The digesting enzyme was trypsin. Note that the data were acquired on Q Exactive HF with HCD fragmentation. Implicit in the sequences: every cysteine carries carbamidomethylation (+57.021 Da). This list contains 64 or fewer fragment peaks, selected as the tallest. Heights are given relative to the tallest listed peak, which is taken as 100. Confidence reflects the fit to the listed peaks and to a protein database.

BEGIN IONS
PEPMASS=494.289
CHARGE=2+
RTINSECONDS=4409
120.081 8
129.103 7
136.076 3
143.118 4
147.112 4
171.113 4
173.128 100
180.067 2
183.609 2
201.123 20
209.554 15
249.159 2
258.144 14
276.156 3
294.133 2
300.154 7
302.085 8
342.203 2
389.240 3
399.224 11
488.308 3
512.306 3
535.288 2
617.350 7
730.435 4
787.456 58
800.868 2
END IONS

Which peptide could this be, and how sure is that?
SLGLEVIEK (confident)

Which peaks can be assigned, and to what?
y1: 147.112
y2: 276.156
y3: 389.240
y4: 488.308
y5: 617.350
y6: 730.435
y7: 787.456
b2: 201.123
b3: 258.144
y1-H2O: 129.103
a2: 173.128
int. LG-CO: 143.118
int. LG: 171.113
int. GLE: 300.154
int. LEV: 342.203
int. GLEV: 399.224

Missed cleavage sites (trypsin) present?
The peptide contains none.

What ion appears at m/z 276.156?
The annotation at m/z 276.156 is y2, which stands for the last 2 residues (EK), charge 1+.